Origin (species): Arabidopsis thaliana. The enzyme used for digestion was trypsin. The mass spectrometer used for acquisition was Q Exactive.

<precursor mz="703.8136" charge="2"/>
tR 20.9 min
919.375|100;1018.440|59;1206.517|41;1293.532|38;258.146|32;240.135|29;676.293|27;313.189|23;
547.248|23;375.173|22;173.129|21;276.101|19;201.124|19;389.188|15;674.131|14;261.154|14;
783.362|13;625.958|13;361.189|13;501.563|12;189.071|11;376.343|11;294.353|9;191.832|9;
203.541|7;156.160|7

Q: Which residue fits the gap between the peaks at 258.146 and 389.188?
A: The separation is 131.042, consistent with methionine (M) at residue mass 131.040.

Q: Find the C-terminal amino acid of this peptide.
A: Lysine (K).

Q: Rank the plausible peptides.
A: ISGMVNEEGNDNK (0.99)

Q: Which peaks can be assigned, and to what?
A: 173.129 [a(2)+], 189.071 [internal-GM], 201.124 [b(2)+], 240.135 [b(3)-H2O+], 258.146 [b(3)+], 261.154 [y(2)+], 276.101 [internal-SGM], 361.189 [a(4)+], 375.173 [internal-SGMV], 389.188 [b(4)+], 547.248 [y(5)+], 676.293 [y(6)+], 919.375 [y(8)+], 1018.440 [y(9)+], 1206.517 [y(11)+], 1293.532 [y(12)+]

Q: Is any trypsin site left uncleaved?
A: No, none.

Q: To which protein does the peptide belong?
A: Low temperature viability protein (C24_LOCUS15236, A0A5S9XJE9), residues 146 to 158; number of other genes with the same peptide: 4.